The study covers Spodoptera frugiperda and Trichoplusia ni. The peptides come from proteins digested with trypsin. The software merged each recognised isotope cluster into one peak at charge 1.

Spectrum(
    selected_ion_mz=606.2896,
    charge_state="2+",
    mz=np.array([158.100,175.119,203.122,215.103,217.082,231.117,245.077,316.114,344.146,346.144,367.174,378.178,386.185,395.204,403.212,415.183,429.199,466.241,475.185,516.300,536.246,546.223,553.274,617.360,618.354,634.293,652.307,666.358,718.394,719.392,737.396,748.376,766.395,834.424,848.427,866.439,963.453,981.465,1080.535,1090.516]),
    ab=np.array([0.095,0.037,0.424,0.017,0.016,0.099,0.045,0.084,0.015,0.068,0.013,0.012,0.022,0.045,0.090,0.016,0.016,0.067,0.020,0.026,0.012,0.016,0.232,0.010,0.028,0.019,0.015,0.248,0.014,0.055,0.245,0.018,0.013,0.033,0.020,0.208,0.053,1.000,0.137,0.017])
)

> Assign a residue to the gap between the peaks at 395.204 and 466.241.
Subtraction gives 71.037, which matches the residue mass of alanine (A) (71.037).

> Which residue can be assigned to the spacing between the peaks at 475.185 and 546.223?
The gap amounts to 71.038; the matching residue is alanine (A) at residue mass 71.037.

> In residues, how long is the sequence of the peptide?
Its length is 11 residues.

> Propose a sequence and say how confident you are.
* MVDEALSAGYR	near certain, 99%

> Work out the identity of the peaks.
175.119,y1+
203.122,a2+
215.103,internal-VD
217.082,internal-DE-CO
231.117,b2+
245.077,internal-DE
316.114,internal-DEA
344.146,internal-VDE
346.144,b3+
378.178,y3-NH3+
395.204,y3+
415.183,internal-VDEA
429.199,internal-DEAL
466.241,y4+
475.185,b4+
536.246,y5-NH3+
546.223,b5+
553.274,y5+
666.358,y6+
719.392,y7-H2O+
737.396,y7+
848.427,y8-H2O+
866.439,y8+
963.453,y9-H2O+
981.465,y9+
1080.535,y10+

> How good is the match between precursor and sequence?
The calculated value is m/z 606.2899, and the resulting error is -0.5 ppm.

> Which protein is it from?
Uncharacterized protein LOC113495977 (LOC113495977, A0A7E5VRM7, Trichoplusia ni), residues 41 to 51.